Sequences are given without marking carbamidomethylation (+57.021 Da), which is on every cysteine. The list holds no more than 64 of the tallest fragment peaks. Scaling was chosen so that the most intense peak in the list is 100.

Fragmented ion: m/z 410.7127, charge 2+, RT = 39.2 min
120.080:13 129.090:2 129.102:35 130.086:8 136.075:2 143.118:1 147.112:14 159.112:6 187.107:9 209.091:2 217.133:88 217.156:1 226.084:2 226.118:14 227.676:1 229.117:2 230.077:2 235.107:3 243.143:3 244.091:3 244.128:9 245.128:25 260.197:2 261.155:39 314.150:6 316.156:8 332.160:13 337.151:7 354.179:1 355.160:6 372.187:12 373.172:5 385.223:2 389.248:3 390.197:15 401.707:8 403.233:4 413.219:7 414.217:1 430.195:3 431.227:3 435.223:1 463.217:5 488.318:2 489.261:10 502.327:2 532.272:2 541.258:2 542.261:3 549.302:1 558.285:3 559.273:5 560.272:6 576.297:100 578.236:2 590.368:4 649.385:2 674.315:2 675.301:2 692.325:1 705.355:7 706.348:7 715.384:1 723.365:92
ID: MLSDLNK
Confidence in the match: fairly confident
Lower-ranked matches: n/a
Modifications: none
Precursor error: -6.3 ppm
Matched intensity: 59%
Backbone bonds with an ion: 4 of 6
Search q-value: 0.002
Order not fixed by the main ion series: M1-L2, D4-L5
What each peak is:
mz,ion
129.102,y1-H2O
130.086,y1-NH3
147.112,y1
217.133,a2
229.117,int DL
243.143,y2-H2O
244.128,y2-NH3
245.128,b2
261.155,y2
314.150,b3-H2O
332.160,b3
401.707,prec-H2O++
430.195,int SDLN
489.261,y4
542.261,b5-H2O
558.285,y5-H2O
559.273,y5-NH3
560.272,b5
576.297,y5
674.315,b6

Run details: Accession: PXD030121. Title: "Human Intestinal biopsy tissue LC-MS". Organism(s): Homo sapiens. Peptides were produced with trypsin as the protease. Fragmentation was carried out by HCD, with Orbitrap Exploris 480 as the instrument.